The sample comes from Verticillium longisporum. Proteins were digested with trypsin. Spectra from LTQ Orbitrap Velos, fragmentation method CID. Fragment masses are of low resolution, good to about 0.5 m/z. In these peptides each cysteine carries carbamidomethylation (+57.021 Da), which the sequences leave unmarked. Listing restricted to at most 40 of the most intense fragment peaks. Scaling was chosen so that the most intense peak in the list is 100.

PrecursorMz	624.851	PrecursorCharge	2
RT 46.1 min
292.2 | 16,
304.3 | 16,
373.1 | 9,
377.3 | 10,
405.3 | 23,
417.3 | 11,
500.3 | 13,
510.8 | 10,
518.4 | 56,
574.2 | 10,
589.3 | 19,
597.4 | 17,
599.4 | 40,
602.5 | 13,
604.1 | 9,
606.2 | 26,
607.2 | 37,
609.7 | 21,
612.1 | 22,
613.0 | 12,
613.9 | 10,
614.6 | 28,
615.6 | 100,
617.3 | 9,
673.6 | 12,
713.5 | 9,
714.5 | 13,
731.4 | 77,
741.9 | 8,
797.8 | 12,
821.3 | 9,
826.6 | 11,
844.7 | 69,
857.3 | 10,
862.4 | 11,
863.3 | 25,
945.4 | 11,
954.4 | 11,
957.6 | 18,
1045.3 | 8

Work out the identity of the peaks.
292.2 is b3+; 304.3 is y2+; 377.3 is a4+; 405.3 is b4+; 417.3 is y3+; 500.3 is b5-H2O+ or y4-H2O+; 518.4 is y4+ or b5+; 599.4 is b6-H2O+; 615.6 is prec-H2O++; 713.5 is b7-H2O+ or y6-H2O+; 714.5 is b7-NH3+ or y6-NH3+; 731.4 is y6+; 826.6 is y7-H2O+; 844.7 is y7+; 957.6 is y8+

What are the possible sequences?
{"SGFILVNTIER": "99%"}

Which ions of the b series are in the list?
b3 and b4.

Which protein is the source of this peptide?
Regulatory P domain-containing protein (BN1723_002816, A0A0G4LI31), residues 686 to 696; number of other genes with the same peptide: 4.

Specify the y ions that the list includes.
y2, y3, y6, y7 and y8.

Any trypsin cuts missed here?
No, none.